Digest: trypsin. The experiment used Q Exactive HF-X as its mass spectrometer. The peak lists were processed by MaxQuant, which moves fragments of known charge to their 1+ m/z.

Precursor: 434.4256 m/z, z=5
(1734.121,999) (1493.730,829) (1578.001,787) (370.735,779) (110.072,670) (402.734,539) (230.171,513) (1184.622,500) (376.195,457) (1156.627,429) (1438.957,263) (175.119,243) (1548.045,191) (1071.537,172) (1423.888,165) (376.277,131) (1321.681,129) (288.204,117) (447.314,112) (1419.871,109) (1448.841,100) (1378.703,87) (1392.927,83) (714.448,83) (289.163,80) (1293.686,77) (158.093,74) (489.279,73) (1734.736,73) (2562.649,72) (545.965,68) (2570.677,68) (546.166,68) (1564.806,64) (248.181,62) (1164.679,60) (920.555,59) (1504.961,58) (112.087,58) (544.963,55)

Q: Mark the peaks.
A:
1493.730	b11
110.072	Imm-H
230.171	tag ion
1184.622	b8
376.195	y3
1156.627	a8
175.119	y1
1071.537	b7
1321.681	b9
1378.703	b10
289.163	y2
1293.686	a9
158.093	y1-NH3
489.279	y4
112.087	Imm-R-NH3

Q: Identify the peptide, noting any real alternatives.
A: (tmt)-FC(cam)HRPSGLHGDVSLSNR (secure, 99%)

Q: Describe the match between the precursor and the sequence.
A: The theoretical value, m/z 434.4254, yields a relative error of +0.4 ppm.